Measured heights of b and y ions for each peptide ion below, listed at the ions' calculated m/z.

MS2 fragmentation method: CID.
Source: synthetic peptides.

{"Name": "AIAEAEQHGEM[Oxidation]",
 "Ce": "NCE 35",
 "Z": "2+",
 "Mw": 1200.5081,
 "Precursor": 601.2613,
 "Mz": [185.128, 256.166, 295.096, 352.117, 385.208, 409.161, 454.217, 456.245, 473.682, 489.176, 509.201, 518.738, 565.743, 585.288, 617.235, 713.346, 746.277, 817.315, 850.405, 907.427, 946.357, 1017.394, 1036.469],
 "I": [110, 160, 10, 90, 160, 30, 10, 160, 50, 150, 999, 100, 80, 160, 130, 70, 380, 589, 150, 100, 380, 639, 769],
 "ion": ["b2", "b3", "y2", "y3", "b4", "y7++", "b9++", "b5", "y8++", "y4", "y9++", "b10++", "y10++", "b6", "y5", "b7", "y6", "y7", "b8", "b9", "y8", "y9", "b10"]}

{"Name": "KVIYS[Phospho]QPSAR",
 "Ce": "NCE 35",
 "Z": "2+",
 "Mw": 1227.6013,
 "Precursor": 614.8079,
 "Mz": [175.119, 228.171, 246.156, 279.653, 333.188, 336.162, 341.255, 363.153, 400.191, 430.241, 444.684, 448.717, 492.234, 501.226, 504.318, 527.752, 550.760, 558.299, 671.316, 725.298, 799.375, 888.361, 983.460, 1001.445, 1054.497, 1100.514],
 "I": [30, 160, 30, 30, 40, 20, 310, 70, 180, 979, 40, 40, 210, 100, 380, 60, 270, 999, 20, 350, 180, 250, 20, 420, 70, 230],
 "ion": ["y1", "b2", "y2", "y5++", "y3", "b5++", "b3", "y6++", "b6++", "y4", "y7++", "b7++", "b8++", "y8++", "b4", "b9++", "y9++", "y5", "b5", "y6", "b6", "y7", "b8", "y8", "b9", "y9"]}

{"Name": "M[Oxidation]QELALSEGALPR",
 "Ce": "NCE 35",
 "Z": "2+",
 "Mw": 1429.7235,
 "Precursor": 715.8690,
 "Mz": [272.172, 276.101, 365.198, 385.256, 405.144, 456.293, 457.259, 513.314, 518.228, 578.322, 589.265, 642.357, 702.349, 729.389, 789.381, 842.473, 913.510, 918.424, 975.445, 1026.594, 1046.482, 1155.637, 1159.566, 1256.619, 1283.695],
 "I": [629, 100, 40, 410, 280, 130, 20, 509, 280, 100, 270, 390, 509, 999, 110, 909, 729, 150, 50, 480, 539, 310, 889, 60, 40],
 "ion": ["y2", "b2", "y7++", "y3", "b3", "y4", "y9++", "y5", "b4", "y11++", "b5", "y6", "b6", "y7", "b7", "y8", "y9", "b8", "b9", "y10", "b10", "y11", "b11", "b12", "y12"]}

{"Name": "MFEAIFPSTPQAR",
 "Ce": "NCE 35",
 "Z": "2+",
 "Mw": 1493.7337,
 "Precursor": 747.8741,
 "Mz": [279.116, 408.159, 471.267, 479.196, 572.315, 592.280, 608.820, 659.347, 682.354, 739.348, 756.400, 836.401, 903.468, 923.433, 1016.552, 1024.481, 1087.589, 1216.632],
 "I": [20, 30, 140, 160, 80, 370, 40, 50, 20, 549, 999, 30, 869, 50, 130, 120, 50, 20],
 "ion": ["b2", "b3", "y4", "b4", "y5", "b5", "y11++", "y6", "y12++", "b6", "y7", "b7", "y8", "b8", "y9", "b9", "y10", "y11"]}

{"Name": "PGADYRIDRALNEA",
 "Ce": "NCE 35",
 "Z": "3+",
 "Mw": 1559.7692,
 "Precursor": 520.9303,
 "Mz": [155.081, 226.119, 341.146, 444.714, 610.823, 614.825, 668.336, 671.847, 673.363, 703.855, 732.365, 736.368],
 "I": [10, 40, 340, 20, 999, 10, 40, 40, 40, 80, 290, 80],
 "ion": ["b2", "b3", "b4", "b8++", "y10++", "b11++", "y11++", "b12++", "y6", "y12++", "y13++", "b13++"]}

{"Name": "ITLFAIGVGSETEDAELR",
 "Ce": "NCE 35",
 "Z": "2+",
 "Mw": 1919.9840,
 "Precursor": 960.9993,
 "Mz": [288.203, 417.246, 475.292, 488.283, 546.329, 603.310, 631.797, 659.413, 688.339, 716.434, 723.857, 732.352, 797.391, 815.503, 833.400, 853.933, 872.524, 904.457, 1049.475, 1088.599, 1106.496, 1189.646, 1205.564, 1262.586, 1318.689, 1375.670, 1433.716, 1446.707, 1504.753, 1633.796, 1746.880],
 "I": [20, 50, 10, 60, 100, 110, 30, 100, 20, 60, 10, 70, 210, 230, 180, 30, 120, 40, 290, 140, 999, 40, 190, 679, 30, 160, 20, 80, 40, 40, 20],
 "ion": ["y2", "y3", "b4", "y4", "b5", "y5", "y12++", "b6", "y13++", "b7", "y14++", "y6", "y15++", "b8", "y7", "y16++", "b9", "y17++", "y9", "b11", "y10", "b12", "y11", "y12", "b13", "y13", "b14", "y14", "b15", "b16", "b17"]}

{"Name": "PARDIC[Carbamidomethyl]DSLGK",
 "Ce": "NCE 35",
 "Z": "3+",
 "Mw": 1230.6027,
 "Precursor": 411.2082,
 "Mz": [147.113, 169.097, 204.134, 220.616, 277.158, 317.218, 325.198, 340.158, 357.174, 396.700, 404.250, 414.687, 440.225, 458.203, 514.745, 519.277, 532.264, 543.256, 553.309, 567.782, 679.308, 713.340, 792.392, 828.367, 915.399],
 "I": [111, 55, 139, 444, 139, 111, 55, 194, 250, 111, 805, 83, 278, 305, 55, 611, 389, 222, 250, 999, 222, 28, 111, 28, 83],
 "ion": ["y1", "b2", "y2", "b4++", "b5++", "y3", "b3", "y6++", "b6++", "y7++", "y4", "b7++", "b4", "b8++", "b9++", "y5", "y9++", "b10++", "b5", "y10++", "y6", "b6", "y7", "b7", "b8"]}

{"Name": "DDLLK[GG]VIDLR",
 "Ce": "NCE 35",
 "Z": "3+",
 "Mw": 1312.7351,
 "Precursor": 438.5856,
 "Mz": [175.119, 231.061, 258.661, 288.203, 308.195, 344.145, 350.187, 399.721, 403.230, 429.264, 456.263, 457.229, 485.806, 513.777, 516.314, 542.348, 570.319, 599.861, 615.382, 699.367, 798.436],
 "I": [10, 100, 370, 240, 350, 250, 200, 310, 999, 829, 230, 460, 260, 110, 839, 350, 80, 30, 280, 190, 340],
 "ion": ["y1", "b2", "y4++", "y2", "y5++", "b3", "b5++", "b6++", "y3", "y6++", "b7++", "b4", "y7++", "b8++", "y4", "y8++", "b9++", "y9++", "y5", "b5", "b6"]}

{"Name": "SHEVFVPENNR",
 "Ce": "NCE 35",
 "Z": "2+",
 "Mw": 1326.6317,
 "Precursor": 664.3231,
 "Mz": [225.098, 354.141, 403.205, 453.209, 532.247, 552.278, 600.278, 620.807, 629.300, 699.346, 728.369, 875.437, 925.441, 974.505, 1103.548],
 "I": [190, 270, 30, 240, 10, 10, 280, 40, 999, 639, 320, 599, 20, 320, 370],
 "ion": ["b2", "b3", "y3", "b4", "y4", "y9++", "b5", "y10++", "y5", "b6", "y6", "y7", "b8", "y8", "y9"]}

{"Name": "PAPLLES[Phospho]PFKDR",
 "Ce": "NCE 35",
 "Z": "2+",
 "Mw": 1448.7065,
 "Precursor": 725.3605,
 "Mz": [379.234, 492.318, 592.789, 621.361, 638.305, 641.316, 662.362, 676.834, 829.360, 1071.487, 1275.602],
 "I": [30, 10, 190, 20, 10, 180, 50, 999, 20, 10, 10],
 "ion": ["b4", "b5", "y9++", "b6", "b11++", "y10++", "y5", "y11++", "y6", "y8", "b11"]}

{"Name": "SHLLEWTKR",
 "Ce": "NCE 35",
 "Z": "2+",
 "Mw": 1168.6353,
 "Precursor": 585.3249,
 "Mz": [175.119, 225.098, 226.137, 303.214, 338.182, 383.698, 404.262, 416.737, 434.222, 451.266, 473.279, 498.269, 541.809, 580.309, 590.341, 719.383, 766.388, 832.468, 867.436, 945.552, 995.531],
 "I": [60, 569, 50, 50, 589, 10, 100, 20, 20, 170, 80, 20, 290, 30, 140, 490, 80, 949, 70, 999, 120],
 "ion": ["y1", "b2", "b4++", "y2", "b3", "b6++", "y3", "y6++", "b7++", "b4", "y7++", "b8++", "y8++", "b5", "y4", "y5", "b6", "y6", "b7", "y7", "b8"]}

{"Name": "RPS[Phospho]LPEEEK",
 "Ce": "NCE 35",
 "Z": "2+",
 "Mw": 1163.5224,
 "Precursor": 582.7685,
 "Mz": [254.161, 276.155, 372.692, 405.198, 504.718, 509.716, 534.241, 631.293, 744.377, 760.339, 889.382, 911.376, 1018.424],
 "I": [519, 80, 10, 30, 10, 30, 999, 150, 110, 40, 110, 420, 40],
 "ion": ["b2", "y2", "y6++", "y3", "y8++", "b8++", "y4", "y5", "y6", "b6", "b7", "y7", "b8"]}

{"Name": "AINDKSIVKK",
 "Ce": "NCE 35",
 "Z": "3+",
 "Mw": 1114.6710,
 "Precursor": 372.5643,
 "Mz": [147.113, 185.128, 275.208, 287.700, 351.747, 409.261, 414.198, 466.282, 487.360, 522.824, 542.293, 574.392, 629.325],
 "I": [30, 140, 10, 30, 80, 40, 20, 999, 40, 100, 10, 20, 20],
 "ion": ["y1", "b2", "y2", "y5++", "y6++", "y7++", "b4", "y8++", "y4", "y9++", "b5", "y5", "b6"]}